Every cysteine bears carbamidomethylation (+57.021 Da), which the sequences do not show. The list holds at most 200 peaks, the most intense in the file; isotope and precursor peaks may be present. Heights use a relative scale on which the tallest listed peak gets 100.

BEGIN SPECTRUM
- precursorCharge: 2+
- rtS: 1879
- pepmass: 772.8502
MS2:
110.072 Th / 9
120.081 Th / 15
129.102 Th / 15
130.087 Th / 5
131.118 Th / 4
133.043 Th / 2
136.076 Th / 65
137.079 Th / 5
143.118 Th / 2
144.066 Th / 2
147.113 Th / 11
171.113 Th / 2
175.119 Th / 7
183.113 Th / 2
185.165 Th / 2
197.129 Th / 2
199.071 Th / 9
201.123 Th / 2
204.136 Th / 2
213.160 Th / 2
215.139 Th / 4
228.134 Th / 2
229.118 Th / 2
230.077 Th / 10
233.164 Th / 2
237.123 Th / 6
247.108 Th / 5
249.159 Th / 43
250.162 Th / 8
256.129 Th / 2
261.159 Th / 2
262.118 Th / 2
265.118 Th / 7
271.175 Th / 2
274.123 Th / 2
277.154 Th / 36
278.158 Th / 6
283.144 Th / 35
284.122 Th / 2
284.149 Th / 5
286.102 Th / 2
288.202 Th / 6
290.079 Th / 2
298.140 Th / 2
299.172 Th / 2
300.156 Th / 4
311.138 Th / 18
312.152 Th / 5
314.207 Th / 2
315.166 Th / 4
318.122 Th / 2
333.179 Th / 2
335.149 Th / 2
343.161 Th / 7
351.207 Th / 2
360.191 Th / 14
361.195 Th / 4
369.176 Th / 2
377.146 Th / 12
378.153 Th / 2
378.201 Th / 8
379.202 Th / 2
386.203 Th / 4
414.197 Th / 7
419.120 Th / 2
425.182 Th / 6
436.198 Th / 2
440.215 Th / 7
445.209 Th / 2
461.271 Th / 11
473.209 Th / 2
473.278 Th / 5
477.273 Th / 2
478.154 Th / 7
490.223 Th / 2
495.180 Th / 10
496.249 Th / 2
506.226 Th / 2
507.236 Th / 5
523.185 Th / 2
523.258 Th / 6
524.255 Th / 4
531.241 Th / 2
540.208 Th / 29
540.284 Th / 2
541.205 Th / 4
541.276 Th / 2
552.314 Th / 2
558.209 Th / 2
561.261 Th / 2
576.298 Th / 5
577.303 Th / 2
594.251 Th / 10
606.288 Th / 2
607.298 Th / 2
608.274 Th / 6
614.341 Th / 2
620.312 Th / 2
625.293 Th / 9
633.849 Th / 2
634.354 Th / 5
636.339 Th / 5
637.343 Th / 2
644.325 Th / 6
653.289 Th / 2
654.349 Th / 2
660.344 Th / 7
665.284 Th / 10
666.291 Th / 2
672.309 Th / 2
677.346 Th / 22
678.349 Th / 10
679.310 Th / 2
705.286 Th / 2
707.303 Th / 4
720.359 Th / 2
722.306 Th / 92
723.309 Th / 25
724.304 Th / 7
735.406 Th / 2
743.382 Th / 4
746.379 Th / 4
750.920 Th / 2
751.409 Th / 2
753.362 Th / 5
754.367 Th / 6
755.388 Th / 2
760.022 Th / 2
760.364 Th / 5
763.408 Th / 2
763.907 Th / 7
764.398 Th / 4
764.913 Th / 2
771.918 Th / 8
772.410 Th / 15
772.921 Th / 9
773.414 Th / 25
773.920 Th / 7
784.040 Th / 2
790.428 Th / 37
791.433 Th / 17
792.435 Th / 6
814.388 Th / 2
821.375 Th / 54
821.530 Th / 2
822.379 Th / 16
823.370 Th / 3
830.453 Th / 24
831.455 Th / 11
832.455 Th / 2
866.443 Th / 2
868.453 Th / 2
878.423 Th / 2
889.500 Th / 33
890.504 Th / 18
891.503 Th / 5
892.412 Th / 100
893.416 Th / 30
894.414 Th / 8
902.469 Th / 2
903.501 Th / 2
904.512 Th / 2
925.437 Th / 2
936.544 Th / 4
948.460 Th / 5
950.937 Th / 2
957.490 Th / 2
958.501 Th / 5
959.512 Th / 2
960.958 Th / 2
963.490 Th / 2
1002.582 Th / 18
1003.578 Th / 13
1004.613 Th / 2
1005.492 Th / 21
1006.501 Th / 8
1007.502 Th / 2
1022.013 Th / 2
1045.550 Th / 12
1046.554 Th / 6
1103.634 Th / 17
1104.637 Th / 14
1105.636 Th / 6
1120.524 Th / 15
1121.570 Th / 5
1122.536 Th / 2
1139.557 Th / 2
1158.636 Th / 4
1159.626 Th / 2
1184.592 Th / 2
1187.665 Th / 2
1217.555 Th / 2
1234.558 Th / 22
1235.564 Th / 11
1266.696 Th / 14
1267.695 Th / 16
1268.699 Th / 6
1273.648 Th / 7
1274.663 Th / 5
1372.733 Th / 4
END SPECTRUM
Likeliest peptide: YFNDIAVGAVCCR, probability 99%
Mods: only the fixed ones
Formula: C66H101N19O20S2
Precursor mass error: -3.4 ppm
Matched intensity: 44%
Backbone bonds with an ion: 11 of 12
Neutral mass: 1543.686 Da
Order taken from the database: Y1-F2
Annotated peaks: 120.081 is immonium F | 133.043 is immonium C(cam) | 136.076 is immonium Y | 137.079 is immonium Y isotope | 143.118 is AV-28 internal | 171.113 is AV internal | 175.119 is y1 | 201.123 is DI-28 internal | 228.134 is AVG internal | 229.118 is DI internal | 230.077 is ND internal | 262.118 is FN internal | 283.144 is a2 | 284.149 is a2 isotope | 299.172 is AVGA internal | 300.156 is DIA internal | 311.138 is b2 | 318.122 is y2-17 | 335.149 is y2 | 343.161 is NDI internal | 377.146 is FND internal | 378.153 is FND internal isotope | 414.197 is NDIA internal | 425.182 is b3 | 478.154 is y3-17 | 495.180 is y3 | 523.185 is b4-17 | 540.208 is b4 | 594.251 is y4 | 625.293 is a5 | 653.289 is b5 | 665.284 is y5 | 666.291 is y5 isotope | 705.286 is y6-17 | 707.303 is b6-17 | 722.306 is y6 | 723.309 is y6 isotope | 821.375 is y7 | 822.379 is y7 isotope | 892.412 is y8 | 893.416 is y8 isotope | 894.414 is y8 2nd isotope | 1005.492 is y9 | 1006.501 is y9 isotope | 1007.502 is y9 2nd isotope | 1120.524 is y10 | 1234.558 is y11 | 1235.564 is y11 isotope

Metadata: Sample origin: Homo sapiens. Fragmentation technique: HCD.